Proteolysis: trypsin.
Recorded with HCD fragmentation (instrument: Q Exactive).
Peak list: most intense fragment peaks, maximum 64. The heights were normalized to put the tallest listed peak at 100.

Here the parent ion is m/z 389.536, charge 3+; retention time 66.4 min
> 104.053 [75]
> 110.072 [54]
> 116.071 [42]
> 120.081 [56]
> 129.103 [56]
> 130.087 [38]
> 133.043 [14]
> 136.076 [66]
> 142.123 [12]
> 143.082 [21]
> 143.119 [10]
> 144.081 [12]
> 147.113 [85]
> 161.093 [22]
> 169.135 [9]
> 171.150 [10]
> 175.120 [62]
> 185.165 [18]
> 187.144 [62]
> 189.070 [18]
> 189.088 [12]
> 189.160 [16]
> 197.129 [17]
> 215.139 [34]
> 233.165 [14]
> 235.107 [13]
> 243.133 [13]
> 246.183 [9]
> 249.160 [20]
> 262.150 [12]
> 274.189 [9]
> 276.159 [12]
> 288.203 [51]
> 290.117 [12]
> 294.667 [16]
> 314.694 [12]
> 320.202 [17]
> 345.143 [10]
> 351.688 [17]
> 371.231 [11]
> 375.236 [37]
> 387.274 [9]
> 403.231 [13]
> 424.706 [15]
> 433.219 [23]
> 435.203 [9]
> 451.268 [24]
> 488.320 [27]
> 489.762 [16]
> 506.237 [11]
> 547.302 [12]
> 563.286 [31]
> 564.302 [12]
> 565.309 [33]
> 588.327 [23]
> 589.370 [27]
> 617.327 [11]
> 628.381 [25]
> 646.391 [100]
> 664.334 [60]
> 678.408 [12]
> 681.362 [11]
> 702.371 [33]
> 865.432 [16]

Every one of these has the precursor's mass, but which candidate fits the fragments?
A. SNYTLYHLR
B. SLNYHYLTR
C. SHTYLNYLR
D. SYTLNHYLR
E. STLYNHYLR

Answer E: STLYNHYLR.

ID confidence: very strong
Fragment matches:
mz,ion
110.072,immonium H
136.076,immonium Y
161.093,a2
175.120,y1
189.088,b2
288.203,y2
294.667,y4(2+)
351.688,y5(2+)
424.706,y6-NH3(2+)
433.219,y6(2+)
451.268,y3
489.762,y7(2+)
588.327,y4
702.371,y5
865.432,y6